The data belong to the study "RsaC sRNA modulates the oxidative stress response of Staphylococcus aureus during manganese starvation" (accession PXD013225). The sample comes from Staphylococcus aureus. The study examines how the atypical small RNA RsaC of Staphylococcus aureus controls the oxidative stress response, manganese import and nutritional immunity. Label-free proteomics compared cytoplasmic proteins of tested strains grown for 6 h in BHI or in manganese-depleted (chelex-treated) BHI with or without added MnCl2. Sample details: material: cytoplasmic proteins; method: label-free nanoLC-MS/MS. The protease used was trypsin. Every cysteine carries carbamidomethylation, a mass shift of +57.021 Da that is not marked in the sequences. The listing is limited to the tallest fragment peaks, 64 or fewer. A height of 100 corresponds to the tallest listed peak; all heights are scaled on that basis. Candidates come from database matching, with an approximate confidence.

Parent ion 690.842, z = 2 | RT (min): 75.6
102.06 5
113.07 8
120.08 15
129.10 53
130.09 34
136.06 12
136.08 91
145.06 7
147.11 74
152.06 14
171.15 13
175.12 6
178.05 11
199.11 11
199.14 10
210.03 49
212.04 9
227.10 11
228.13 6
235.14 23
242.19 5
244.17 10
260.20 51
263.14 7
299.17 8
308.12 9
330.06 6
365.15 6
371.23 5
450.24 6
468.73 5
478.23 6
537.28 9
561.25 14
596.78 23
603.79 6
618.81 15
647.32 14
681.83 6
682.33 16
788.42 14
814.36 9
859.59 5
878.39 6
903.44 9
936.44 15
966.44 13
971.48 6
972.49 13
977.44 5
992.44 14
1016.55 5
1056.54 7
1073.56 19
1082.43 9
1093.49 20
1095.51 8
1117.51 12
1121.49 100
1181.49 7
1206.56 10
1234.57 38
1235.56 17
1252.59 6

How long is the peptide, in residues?
12 amino acid residues.

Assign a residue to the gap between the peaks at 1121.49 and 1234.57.
A difference of 113.08 is observed; it matches leucine or isoleucine (L/I), residue mass 113.08.

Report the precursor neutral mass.
The m/z less the proton mass (1.00728), all multiplied by 2, is 1379.669 Da.

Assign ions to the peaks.
147.11  y1 +K
260.20  y2 +L
788.42  y6
1016.55  y8 +LD
1073.56  y9 +G
537.28  y9^2
618.81  y10^2 +Y
647.32  y11^2 +G
145.06  b2 +SG
308.12  b3 +Y
365.15  b4 +G
478.23  b5 +L
878.39  b8 +DRE
992.44  b9 +N
1121.49  b10 +E
561.25  b10^2
1234.57  b11 +L
129.10  y1-H2O
130.09  y1-NH3
242.19  y2-H2O
371.23  y3-H2O
1056.54  y9-NH3
450.24  a5
1093.49  a10
681.83  precursor-H2O^2
682.33  precursor-NH3^2
102.06  E immonium
136.08  Y immonium

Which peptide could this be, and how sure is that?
{"SGYGLDRENELK": "99%"}